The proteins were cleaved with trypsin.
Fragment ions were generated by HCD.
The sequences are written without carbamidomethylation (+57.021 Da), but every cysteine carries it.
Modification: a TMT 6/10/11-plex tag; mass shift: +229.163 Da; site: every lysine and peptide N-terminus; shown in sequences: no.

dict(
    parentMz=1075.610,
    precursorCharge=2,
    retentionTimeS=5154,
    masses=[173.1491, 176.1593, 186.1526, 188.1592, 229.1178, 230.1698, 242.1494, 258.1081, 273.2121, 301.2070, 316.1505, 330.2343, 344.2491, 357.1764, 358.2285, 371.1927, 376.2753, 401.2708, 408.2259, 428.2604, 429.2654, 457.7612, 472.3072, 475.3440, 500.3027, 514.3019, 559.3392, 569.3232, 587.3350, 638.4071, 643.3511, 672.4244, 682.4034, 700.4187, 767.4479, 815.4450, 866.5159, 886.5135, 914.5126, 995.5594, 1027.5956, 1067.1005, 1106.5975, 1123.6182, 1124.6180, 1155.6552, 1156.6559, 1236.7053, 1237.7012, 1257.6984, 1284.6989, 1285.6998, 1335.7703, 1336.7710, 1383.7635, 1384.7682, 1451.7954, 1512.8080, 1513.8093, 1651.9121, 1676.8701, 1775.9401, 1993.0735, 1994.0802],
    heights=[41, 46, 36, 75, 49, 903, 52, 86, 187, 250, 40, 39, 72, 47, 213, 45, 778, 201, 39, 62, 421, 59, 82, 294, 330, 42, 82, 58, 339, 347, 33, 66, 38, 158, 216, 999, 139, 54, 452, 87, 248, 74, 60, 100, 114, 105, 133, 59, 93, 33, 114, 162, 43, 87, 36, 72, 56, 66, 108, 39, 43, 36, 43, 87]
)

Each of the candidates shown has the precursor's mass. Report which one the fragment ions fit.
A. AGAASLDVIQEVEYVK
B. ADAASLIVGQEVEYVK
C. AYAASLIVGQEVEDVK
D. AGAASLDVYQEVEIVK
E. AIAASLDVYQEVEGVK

A; AGAASLDVIQEVEYVK. Matching b and y ions: 22 for A, 13 for B, 3 for C, 12 for D and 3 for E.

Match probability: 99%
Peak labels: {"815.4450": "b(7)", "230.1698": "whole tag", "376.2753": "y(1)", "914.5126": "b(8)", "429.2654": "b(3)", "638.4071": "y(3)", "587.3350": "b(5)", "500.3027": "b(4)", "475.3440": "y(2)", "301.2070": "b(1)", "1027.5956": "b(9)", "767.4479": "y(4)", "358.2285": "b(2)", "401.2708": "a(3)", "273.2121": "a(1)", "1285.6998": "b(11) isotope", "700.4187": "b(6)", "866.5159": "y(5)", "1156.6559": "b(10) isotope", "1284.6989": "b(11)", "1124.6180": "y(7) isotope", "1513.8093": "b(13) isotope", "1155.6552": "b(10)", "1123.6182": "y(7)", "995.5594": "y(6)", "258.1081": "internal QE", "472.3072": "a(4)", "559.3392": "a(5)", "1067.1005": "precursor-17^2", "672.4244": "a(6)", "1512.8080": "b(13)", "1106.5975": "y(7)-17", "1236.7053": "y(8)", "569.3232": "b(5)-18", "886.5135": "a(8)", "242.1494": "internal IQ", "229.1178": "internal LD", "357.1764": "internal QEV", "371.1927": "internal IQE", "1335.7703": "y(9)", "316.1505": "internal SLD", "330.2343": "a(2)", "682.4034": "b(6)-18", "1383.7635": "b(12)"}